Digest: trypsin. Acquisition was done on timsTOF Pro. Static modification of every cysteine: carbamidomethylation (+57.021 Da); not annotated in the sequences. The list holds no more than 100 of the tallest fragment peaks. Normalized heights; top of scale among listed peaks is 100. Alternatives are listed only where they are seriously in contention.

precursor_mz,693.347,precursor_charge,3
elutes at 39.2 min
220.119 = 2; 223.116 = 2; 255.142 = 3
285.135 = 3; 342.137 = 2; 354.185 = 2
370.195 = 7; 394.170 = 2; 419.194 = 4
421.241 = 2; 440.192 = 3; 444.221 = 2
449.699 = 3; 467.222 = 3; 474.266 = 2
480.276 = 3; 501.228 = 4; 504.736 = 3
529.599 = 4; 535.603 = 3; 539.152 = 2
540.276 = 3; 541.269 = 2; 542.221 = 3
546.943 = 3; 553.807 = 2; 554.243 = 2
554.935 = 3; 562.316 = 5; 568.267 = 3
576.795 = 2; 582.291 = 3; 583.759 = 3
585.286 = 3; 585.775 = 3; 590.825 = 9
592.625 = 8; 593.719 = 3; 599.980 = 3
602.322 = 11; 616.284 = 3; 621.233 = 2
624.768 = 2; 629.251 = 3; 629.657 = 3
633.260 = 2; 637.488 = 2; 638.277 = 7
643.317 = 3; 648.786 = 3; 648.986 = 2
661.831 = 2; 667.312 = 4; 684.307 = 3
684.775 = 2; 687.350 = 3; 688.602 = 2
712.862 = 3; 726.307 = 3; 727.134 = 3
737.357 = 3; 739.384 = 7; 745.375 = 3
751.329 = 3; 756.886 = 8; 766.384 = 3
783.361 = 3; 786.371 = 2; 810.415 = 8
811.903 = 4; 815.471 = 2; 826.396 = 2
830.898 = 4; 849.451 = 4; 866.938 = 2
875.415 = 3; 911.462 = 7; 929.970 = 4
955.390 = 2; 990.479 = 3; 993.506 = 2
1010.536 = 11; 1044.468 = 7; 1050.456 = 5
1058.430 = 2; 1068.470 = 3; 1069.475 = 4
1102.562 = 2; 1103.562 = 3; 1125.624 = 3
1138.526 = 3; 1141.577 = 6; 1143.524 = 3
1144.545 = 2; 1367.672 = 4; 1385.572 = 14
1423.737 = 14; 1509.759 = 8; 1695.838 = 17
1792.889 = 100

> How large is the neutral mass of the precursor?
Applying (m/z − 1.00728) × 3 yields 2077.019 Da.

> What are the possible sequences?
VGEPGQSGDAGLVTAHGAGLER
Estimated probability: 99%

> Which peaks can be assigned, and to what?
474.266  y4
602.322  y6
739.384  y7
370.195  y7(2+)
810.415  y8
911.462  y9
1010.536  y10
562.316  y11(2+)
590.825  y12(2+)
1423.737  y15
1695.838  y18
1792.889  y19
568.267  b6
993.506  y10-NH3
553.807  y11-NH3(2+)
638.277  b7-NH3
540.276  a6
687.350  prec-H2O(3+)
542.221  internal-PGQSGD